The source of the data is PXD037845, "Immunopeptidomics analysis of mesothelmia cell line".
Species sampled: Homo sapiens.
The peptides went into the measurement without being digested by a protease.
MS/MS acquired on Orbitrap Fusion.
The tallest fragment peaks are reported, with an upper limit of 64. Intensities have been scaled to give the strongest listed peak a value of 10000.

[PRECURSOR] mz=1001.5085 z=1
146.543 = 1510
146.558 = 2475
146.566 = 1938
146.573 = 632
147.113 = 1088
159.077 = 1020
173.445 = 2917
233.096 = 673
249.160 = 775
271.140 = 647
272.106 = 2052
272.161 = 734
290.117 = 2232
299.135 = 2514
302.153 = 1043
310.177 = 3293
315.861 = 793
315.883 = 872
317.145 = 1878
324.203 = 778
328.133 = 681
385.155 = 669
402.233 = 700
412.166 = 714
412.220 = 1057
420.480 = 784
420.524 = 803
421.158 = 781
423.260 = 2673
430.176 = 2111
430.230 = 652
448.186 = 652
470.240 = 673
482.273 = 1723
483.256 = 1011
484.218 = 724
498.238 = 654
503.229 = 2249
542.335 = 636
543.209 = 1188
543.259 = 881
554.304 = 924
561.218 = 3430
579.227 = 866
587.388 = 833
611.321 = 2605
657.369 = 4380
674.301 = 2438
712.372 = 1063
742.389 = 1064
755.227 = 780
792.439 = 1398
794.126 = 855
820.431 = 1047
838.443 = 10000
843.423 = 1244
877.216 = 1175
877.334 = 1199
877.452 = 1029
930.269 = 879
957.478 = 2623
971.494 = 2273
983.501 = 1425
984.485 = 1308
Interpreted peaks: 742.389 [y6], 159.077 [b2 +SA], 317.145 [b4 +TG], 430.230 [b5 +L], 657.369 [b7 +AR], 820.431 [b8 +Y], 299.135 [b4-H2O], 412.220 [b5-H2O], 483.256 [b6-H2O], 402.233 [a5], 792.439 [a8], 983.501 [precursor-H2O], 984.485 [precursor-NH3]
Proposed peptide: SATGLARYY
Assignment confidence: secure, 99%
Alternative assignments: none close
Mods: none; Theoretical neutral mass: 1000.4978 Da; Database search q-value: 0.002; Protein match: Voltage-dependent calcium channel subunit alpha-2/delta-1 (CACNA2D1, P54289); Protein positions: 210-218; Precursor neutral mass: 1000.501 Da; Order taken from the database: S1-A2, A6-R7
Apparently also in the isolation window: GTMTGMLYK (1+), giving 147.113 [y1], 290.117 [b3], 310.177 [y2], 423.260 [y3], 448.186 [b5], 554.304 [y4], 579.227 [b6], 611.321 [y5], 712.372 [y6]